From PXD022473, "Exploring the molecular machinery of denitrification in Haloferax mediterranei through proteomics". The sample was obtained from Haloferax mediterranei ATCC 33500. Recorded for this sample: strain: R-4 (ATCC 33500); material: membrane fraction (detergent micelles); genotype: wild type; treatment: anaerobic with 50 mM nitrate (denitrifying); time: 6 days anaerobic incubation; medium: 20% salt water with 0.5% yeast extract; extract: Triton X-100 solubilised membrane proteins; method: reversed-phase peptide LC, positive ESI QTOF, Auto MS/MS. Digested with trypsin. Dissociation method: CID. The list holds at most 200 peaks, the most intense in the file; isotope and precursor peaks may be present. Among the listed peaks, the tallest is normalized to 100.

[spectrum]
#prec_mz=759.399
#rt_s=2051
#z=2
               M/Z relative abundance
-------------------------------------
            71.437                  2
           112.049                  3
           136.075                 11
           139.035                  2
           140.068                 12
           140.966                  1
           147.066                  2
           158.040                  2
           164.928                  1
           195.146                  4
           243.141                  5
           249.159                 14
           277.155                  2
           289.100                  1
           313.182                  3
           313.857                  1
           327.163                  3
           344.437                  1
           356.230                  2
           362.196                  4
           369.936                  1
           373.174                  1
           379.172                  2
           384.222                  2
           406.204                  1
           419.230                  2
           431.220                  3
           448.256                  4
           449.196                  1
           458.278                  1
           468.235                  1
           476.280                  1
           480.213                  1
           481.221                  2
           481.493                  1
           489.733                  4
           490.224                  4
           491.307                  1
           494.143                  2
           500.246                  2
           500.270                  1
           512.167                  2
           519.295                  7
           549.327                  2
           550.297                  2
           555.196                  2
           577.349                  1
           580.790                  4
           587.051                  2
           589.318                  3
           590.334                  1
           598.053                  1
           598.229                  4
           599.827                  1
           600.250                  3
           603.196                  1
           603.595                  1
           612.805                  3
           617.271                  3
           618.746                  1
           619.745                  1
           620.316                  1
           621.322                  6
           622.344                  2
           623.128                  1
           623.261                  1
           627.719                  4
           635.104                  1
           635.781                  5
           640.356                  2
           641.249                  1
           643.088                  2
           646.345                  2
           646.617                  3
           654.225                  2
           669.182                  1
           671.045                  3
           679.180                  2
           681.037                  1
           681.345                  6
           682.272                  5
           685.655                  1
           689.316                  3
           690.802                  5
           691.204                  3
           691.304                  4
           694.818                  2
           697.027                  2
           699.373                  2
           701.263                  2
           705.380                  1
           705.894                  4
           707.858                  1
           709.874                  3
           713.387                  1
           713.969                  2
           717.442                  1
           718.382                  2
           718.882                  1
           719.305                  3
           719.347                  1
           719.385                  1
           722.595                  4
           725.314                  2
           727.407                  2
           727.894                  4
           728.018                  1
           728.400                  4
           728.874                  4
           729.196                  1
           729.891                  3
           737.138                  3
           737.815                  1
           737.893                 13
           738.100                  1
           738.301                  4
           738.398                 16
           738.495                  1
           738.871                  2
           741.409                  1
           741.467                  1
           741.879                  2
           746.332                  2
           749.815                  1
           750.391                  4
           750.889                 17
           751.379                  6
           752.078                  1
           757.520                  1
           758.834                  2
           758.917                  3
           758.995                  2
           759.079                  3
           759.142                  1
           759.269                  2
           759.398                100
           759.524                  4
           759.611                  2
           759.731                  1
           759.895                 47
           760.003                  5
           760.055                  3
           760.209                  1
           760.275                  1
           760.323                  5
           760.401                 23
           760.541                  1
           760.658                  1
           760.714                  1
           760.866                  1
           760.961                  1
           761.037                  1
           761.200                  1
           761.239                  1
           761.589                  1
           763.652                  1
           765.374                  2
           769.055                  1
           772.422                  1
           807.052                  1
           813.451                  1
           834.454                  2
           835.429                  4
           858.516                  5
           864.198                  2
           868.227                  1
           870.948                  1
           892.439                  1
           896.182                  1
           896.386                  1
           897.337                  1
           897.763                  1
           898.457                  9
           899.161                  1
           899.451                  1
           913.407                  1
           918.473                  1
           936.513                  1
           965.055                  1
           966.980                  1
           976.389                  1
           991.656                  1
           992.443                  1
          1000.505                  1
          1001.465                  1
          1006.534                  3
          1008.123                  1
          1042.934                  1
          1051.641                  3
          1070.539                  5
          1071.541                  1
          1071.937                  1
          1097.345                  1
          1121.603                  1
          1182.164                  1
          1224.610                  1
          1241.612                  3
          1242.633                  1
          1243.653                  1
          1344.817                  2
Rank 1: YIK[+43.0058]ATPIAHTM[+15.9949]GR
Estimated confidence: good
Modified residues: carbamylation on K3 and oxidation on M11 | Elemental formula: C66H108N20O19S | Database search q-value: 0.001 | Species: Haloferax mediterranei | Measured neutral mass: 1516.783 Da | Residues whose order the peaks leave open: Y1-I2, P6-A8, M11-R13
Explained peaks: 136.075 [immonium Y] | 249.159 [a2] | 277.155 [b2] | 356.230 [internal-IK[+43.0058]A] | 379.172 [y3] | 431.220 [b3-NH3] | 448.256 [b3] | 480.213 [y4] | 500.246 [y9++] | 519.295 [b4] | 600.250 [y5-NH3] | 612.805 [y11-NH3++] | 617.271 [y5] | 621.322 [y11++] | 699.373 [b6-H2O] | 750.391 [precursor-H2O++] | 750.889 [precursor-NH3++] | 759.398 [precursor++] | 813.451 [b7-NH3] | 834.454 [y8-CH4SO] | 898.457 [y8] | 1006.534 [y10-CH4SO] | 1070.539 [y10] | 1071.541 [y10 iso1] | 1121.603 [b10-H2O] | 1224.610 [y11-NH3]